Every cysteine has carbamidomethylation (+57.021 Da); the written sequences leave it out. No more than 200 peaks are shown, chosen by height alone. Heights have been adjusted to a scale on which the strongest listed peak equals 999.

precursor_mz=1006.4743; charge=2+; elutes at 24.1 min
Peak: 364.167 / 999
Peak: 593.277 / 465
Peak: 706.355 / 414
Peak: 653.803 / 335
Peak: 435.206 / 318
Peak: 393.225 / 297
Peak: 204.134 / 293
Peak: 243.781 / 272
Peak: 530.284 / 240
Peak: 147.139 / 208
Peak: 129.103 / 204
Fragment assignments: y2 (204.134), y3 (364.167), y4 (435.206), y6 (593.277), y7 (706.355), b4 (393.225), b5 (530.284), b12(2+) (653.803), a2 (129.103)
Call: VGVHHYNGNNVDLGTACGK
Confidence: 90%
Elemental formula: C84H130N28O28S | Backbone bonds with an ion: 7 of 18 | Precursor neutral mass: 2010.934 Da | Order taken from the database: V1-H4, Y6-D12, G14-T15, G18-K19

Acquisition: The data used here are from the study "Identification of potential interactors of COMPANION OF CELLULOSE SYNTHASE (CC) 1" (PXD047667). The analysed material came from Arabidopsis thaliana. Recorded for this sample: material: seedlings; time: 10 days growth; medium: liquid half-strength Murashige and Skoog with 1% sucrose; extract: microsomal fraction, anti-GFP immunoprecipitation. The digesting enzyme was trypsin. The instrument in this experiment was Q Exactive HF; ions were fragmented by HCD.